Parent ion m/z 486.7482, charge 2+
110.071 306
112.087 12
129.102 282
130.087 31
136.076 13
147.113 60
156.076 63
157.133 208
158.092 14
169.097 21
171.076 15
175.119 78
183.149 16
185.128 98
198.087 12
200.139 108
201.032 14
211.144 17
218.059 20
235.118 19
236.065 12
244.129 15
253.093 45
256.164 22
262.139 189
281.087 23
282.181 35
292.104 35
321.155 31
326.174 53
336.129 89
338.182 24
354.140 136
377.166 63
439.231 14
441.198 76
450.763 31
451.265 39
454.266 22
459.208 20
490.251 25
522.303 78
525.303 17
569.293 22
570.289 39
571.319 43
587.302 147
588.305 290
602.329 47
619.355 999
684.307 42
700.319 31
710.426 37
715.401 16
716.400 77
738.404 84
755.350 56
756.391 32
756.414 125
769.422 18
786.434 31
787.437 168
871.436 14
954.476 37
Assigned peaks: y5 at 619.355, immonium H at 110.071, int AL-CO at 157.133, b3 at 354.140, y6 at 756.414, int AL at 185.128, b3-H2O at 336.129, y4 at 522.303, y1 at 175.119, y5-NH3 at 602.329, int DH at 253.093, y3 at 451.265, int PAL at 282.181, y2-NH3 at 321.155, y2 at 338.182, int PA at 169.097, int HP at 235.118, y1-NH3 at 158.092, y7 at 871.436, immonium Y at 136.076, immonium R-NH3 at 112.087
Match: TDHPALYR
Match probability: 99%
Not ruled out: none in contention
Modified residues: none; Molecular formula: C43H65N13O13; Monoisotopic mass: 971.4825 Da; Precursor mass error: -0.6 ppm; Intensity explained: 50%; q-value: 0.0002; Precursor neutral mass: 971.482 Da; Stretches of unproven order: none

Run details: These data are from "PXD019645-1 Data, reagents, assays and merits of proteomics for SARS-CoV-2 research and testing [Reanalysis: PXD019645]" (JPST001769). Enzymatic digestion was performed using trypsin. Spectra were acquired on Orbitrap Fusion Lumos.